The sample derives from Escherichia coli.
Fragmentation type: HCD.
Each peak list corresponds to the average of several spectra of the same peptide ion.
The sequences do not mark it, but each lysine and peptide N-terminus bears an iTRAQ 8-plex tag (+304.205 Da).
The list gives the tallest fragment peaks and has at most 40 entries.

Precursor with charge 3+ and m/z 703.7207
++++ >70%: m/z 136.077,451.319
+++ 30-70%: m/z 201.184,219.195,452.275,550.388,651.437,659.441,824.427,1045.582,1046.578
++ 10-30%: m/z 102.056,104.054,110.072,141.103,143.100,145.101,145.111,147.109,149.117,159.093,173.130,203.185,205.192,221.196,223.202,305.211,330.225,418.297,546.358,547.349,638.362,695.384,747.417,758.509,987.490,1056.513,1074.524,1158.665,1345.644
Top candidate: FWGEYSVDGLTVK [very high]
PTMs: only the fixed ones
Intensity explained: 48%
Bonds covered: 9 of 12
Organism: Escherichia coli
Residues the ladder does not order: F1-W2, V7-G9
Explained peaks:
* 451.319 = y1+
* 136.077 = imm(Y)
* 824.427 = b4+
* 651.437 = y3+
* 550.388 = y2+
* 1056.513 = b6-H2O+
* 305.211 = whole tag
* 638.362 = b2+
* 1074.524 = b6+
* 1345.644 = b9+
* 987.490 = b5+
* 695.384 = b3+
* 102.056 = imm(E)
* 159.093 = imm(W)